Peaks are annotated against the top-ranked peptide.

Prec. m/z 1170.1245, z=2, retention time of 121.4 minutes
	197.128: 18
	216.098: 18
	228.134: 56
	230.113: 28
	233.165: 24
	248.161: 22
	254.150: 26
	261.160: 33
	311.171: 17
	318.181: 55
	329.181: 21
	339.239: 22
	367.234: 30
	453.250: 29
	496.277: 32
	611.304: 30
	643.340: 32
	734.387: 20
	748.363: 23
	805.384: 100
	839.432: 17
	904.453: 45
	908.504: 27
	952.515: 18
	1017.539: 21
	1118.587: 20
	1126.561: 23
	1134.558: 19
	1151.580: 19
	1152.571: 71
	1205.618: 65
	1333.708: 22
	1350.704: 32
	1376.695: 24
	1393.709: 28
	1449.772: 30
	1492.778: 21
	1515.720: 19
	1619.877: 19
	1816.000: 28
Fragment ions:
839.432 y7
952.515 y8 +L
1393.709 y13
1492.778 y14 +V
261.160 b2 +IF
318.181 b3 +G
734.387 b7
1205.618 y11-NH3
1376.695 y13-NH3
233.165 a2
254.150 internal PVG
367.234 internal PVGI
Proposed peptides:
1. IFGYPVGIVGNNGVLFSESAKK(carb) [0.20]
2. IFGYPVGIVGNNGVLFSESAK(carb)K [0.10]
Localization is not certain.
Observed mass: 2338.234 Da

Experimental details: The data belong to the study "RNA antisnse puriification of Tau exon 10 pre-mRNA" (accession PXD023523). Derived from Homo sapiens. RNA antisense purification with mass spectrometry (RAP-MS) was used to identify RNA-binding proteins that interact with Tau pre-mRNA around exon 10 in UV-crosslinked SH-SY5Y neuroblastoma cells stably expressing a Tau minigene. Pull-downs with Tau minigene-targeting probes were compared with pull-downs using GAPDH mature mRNA probes as a negative control, two replicates each. Experimental condition: strain: SH-SY5Y; material: cells; genotype: stably expressing Tau minigene; treatment: Tau minigene pre-mRNA probe pull-down; extract: RNA antisense purification after UV crosslinking. Proteins were cut into peptides with trypsin. Fragmentation by HCD; spectra measured on Q Exactive HF.